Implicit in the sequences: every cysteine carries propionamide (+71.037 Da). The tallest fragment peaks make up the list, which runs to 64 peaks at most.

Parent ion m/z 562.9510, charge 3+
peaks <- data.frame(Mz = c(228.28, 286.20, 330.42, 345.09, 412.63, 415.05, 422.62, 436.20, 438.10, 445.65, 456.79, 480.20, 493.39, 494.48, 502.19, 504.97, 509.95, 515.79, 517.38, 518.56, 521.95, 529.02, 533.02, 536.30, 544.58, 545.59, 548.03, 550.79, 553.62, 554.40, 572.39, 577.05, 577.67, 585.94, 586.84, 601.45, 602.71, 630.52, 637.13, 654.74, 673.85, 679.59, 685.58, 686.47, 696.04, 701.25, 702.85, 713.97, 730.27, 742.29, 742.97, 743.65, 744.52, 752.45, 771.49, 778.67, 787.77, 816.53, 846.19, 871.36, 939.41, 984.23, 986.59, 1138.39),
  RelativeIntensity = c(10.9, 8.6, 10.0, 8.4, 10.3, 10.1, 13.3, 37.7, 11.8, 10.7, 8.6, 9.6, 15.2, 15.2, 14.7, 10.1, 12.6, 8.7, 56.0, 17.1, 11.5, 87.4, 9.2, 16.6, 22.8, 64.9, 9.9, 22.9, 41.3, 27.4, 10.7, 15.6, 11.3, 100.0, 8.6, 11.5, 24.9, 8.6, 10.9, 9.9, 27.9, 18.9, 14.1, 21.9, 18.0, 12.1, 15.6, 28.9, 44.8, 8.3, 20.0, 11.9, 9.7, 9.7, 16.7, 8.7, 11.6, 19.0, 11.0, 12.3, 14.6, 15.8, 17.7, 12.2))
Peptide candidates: {"SDINRVWDALGDPTK": "99%"}
Mods: none
Formula: C73H115N21O25
Monoisotopic mass: 1685.8373 Da
Mass error: -3.6 ppm
Share of listed intensity explained: 36%
Cleavages seen: 7 of 14
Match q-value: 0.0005
Source protein: Ferredoxin (CPZ25_017175, A0A4V1GME3)
Location: 212-226
Species: Eubacterium maltosivorans
Precursor neutral mass: 1685.831 Da
Labelled peaks: 436.20: b7²⁺, 502.19: y9²⁺, 517.38: y5, 518.56: y5+i, 529.02: b9²⁺, 577.05: b10-H2O²⁺, 585.94: b10²⁺, 630.52: y6, 685.58: b6, 686.47: y12²⁺, 742.97: y13²⁺, 816.53: y8, 871.36: b7, 986.59: b8

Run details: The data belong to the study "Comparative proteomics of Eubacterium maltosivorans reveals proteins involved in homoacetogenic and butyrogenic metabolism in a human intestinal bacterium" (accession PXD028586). The analysed material came from Eubacterium maltosivorans. Eubacterium maltosivorans, a human intestinal acetogen, was grown on lactate plus acetate, on H2/CO2, or on glucose to find proteins involved in lactate use and in the Wood-Ljungdahl pathway. Cell proteomes from each growth condition (three biological replicates each) were compared. Experimental condition: material: cells; time: late exponential phase. The enzyme used for digestion was trypsin. Measured on LTQ Orbitrap (CID). Fragment tolerance: 0.5 m/z.